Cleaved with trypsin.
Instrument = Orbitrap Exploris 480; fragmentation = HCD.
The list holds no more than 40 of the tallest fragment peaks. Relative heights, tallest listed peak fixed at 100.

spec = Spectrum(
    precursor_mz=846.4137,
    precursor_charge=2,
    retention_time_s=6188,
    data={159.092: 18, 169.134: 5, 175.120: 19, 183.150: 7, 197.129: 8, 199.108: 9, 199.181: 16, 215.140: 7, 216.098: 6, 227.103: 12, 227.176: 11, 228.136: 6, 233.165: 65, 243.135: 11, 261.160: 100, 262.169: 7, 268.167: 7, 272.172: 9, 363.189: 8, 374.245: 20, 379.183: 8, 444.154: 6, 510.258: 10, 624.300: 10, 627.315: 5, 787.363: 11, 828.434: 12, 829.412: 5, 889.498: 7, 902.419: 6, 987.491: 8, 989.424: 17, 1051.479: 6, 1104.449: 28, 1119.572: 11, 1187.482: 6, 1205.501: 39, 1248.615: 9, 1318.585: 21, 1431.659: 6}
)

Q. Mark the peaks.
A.
ion	m/z
y(3) +TDK	363.189
y(4) +F	510.258
y(5) +N	624.300
y(6) +Y	787.363
y(8) +SD	989.424
y(9) +N[+0.9840]	1104.449
y(10) +T	1205.501
y(11) +L	1318.585
y(12) +I	1431.659
b(2) +LF	261.160
b(3) +I	374.245
y(10)-18	1187.482
a(2)	233.165
internal LT-18	197.129
internal IL-28	199.181
internal LT	215.140
internal IL	227.176

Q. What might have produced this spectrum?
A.
#1 LFILTN[+0.9840]SDYNFTDK, 99%

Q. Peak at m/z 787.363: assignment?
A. m/z 787.363 = y(6); the last 6 residues (YNFTDK), charge 1+.

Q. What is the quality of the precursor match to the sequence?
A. Theoretical m/z 846.4118; mass error +2.3 ppm.

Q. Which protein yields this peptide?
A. Cytosolic purine 5'-nucleotidase (A0A8R1WL78), residues 302 to 315 (other genes whose proteins hold it: 4).

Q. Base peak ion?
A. Assignment for m/z 261.160: b(2), i.e. the first 2 residues (LF), charge 1+.